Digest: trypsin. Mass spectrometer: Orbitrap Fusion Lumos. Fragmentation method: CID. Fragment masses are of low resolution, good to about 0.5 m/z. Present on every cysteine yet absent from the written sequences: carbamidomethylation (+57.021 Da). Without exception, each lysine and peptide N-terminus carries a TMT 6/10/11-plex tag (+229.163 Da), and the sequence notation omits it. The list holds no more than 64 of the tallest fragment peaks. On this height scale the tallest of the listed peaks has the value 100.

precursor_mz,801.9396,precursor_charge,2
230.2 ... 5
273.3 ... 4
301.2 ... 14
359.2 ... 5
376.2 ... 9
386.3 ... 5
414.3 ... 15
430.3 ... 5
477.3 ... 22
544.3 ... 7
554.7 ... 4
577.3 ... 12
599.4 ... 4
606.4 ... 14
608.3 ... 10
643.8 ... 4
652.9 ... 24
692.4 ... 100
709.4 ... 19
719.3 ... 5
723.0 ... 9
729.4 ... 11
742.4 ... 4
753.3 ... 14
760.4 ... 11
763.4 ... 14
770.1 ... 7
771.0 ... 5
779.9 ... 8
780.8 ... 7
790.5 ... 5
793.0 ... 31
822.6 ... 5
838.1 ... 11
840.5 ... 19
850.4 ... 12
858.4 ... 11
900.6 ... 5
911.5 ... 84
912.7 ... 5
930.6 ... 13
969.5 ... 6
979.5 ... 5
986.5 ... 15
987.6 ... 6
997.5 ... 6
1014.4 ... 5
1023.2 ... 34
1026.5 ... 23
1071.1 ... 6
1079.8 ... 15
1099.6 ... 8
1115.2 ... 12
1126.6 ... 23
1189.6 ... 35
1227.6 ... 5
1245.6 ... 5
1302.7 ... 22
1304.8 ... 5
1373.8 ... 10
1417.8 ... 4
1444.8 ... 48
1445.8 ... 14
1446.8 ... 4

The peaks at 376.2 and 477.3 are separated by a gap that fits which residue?
Observed 101.1, residue mass 101.0, matched to threonine (T).

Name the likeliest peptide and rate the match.
- ALYDASFETK (confidence 99%)

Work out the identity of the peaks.
692.4 [b4] | 911.5 [y6] | 1189.6 [y8] | 793.0 [precursor-H2O++] | 1126.6 [b8] | 1026.5 [y7] | 1302.7 [y9] | 477.3 [y2] | 840.5 [y5] | 414.3 [b2] | 301.2 [b1] | 763.4 [b5] | 753.3 [y4] | 606.4 [y3] | 850.4 [b6] | 577.3 [b3] | 376.2 [y1] | 997.5 [b7] | 969.5 [a7] | 912.7 [y6 M+1] | 386.3 [a2] | 359.2 [y1-NH3] | 979.5 [b7-H2O] | 1227.6 [b9] | 273.3 [a1]

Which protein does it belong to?
Destrin (Dstn, Q7M0E3), residues 83 to 92 (other genes whose proteins hold it: 1).

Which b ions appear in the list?
b1, b2, b3, b4, b5, b6, b7, b8 and b9.